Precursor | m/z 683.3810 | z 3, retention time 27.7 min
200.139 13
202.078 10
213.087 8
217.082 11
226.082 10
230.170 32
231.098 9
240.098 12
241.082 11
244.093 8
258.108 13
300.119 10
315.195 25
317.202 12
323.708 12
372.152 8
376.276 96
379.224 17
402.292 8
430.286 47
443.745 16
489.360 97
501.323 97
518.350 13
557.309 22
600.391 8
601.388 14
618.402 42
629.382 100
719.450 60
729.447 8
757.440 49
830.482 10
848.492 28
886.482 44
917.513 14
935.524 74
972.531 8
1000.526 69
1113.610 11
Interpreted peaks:
int(ET-H2O)	213.087
int(SE)	217.082
int(EN-H2O)	226.082
intact tag	230.170
int(ET)	231.098
int(QE-H2O)	240.098
int(EN)	244.093
int(QE)	258.108
b1+	317.202
int(QEN)	372.152
y1+	376.276
a2+	402.292
b2+	430.286
y2+	489.360
b3+	501.323
y3-H2O+	600.391
a4+	601.388
y3+	618.402
b4+	629.382
y4+	719.450
a5+	729.447
b5+	757.440
y5-H2O+	830.482
y5+	848.492
b6+	886.482
y6-H2O+	917.513
y6+	935.524
a7+	972.531
b7+	1000.526
b8+	1113.610
Best candidate: (tmt)-SIAQQENISETELK(tmt), confident
Mods: a TMT 6/10/11-plex tag on the N-terminus and a TMT 6/10/11-plex tag on K14; Elemental formula: C82[13C]8H152N20[15N]2O31; Theoretical neutral mass: 2047.1203 Da; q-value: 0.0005; Neutral mass: 2047.121 Da; Residues whose order the peaks leave open: none

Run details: The origin of the sample is Chryseobacterium sp. P567. Experimental condition: strain: WX1; material: cells; time: 24 h; medium: doxycycline degradation medium. Protease for the digest: trypsin. Fragmentation was carried out by HCD, with Orbitrap Exploris 480 as the instrument.